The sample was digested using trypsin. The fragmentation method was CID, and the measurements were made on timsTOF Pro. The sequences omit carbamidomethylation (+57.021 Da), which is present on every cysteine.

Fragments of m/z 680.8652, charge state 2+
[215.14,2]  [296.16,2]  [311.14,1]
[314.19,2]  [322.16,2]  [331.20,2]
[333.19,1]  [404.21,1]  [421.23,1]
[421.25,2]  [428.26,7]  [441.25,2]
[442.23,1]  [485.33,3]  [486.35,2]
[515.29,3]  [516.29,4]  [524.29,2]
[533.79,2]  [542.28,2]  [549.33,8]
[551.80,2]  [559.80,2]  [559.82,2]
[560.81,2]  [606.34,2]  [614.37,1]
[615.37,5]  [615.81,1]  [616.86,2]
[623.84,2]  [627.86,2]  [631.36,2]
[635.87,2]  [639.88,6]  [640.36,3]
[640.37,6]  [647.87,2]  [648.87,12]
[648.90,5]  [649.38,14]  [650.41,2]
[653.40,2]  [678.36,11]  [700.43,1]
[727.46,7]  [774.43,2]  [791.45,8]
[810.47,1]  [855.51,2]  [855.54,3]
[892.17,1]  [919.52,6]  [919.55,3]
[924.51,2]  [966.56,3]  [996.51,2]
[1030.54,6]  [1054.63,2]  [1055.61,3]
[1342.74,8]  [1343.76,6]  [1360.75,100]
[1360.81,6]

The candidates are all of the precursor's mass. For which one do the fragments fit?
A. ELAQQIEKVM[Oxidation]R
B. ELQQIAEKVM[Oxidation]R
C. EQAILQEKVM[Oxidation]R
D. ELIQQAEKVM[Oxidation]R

A; ELAQQIEKVM[Oxidation]R. The number of matched b and y ions is 9 for A, 5 for B, 6 for C and 5 for D.

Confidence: 0.99
Fragment ions: 322.16 y2 | 421.23 y3 | 549.33 y4 | 678.36 y5 | 791.45 y6 | 919.52 y7 | 524.29 y8++ | 559.80 y9++ | 442.23 b4 | 485.33 y4-CH4SO | 614.37 y5-CH4SO | 774.43 y6-NH3 | 855.51 y7-CH4SO | 1030.54 y8-NH3 | 515.29 y8-H2O++ | 296.16 b3-H2O | 215.14 a2 | 648.87 parent-CH4SO++ | 649.38 parent-CH4SO++ M+1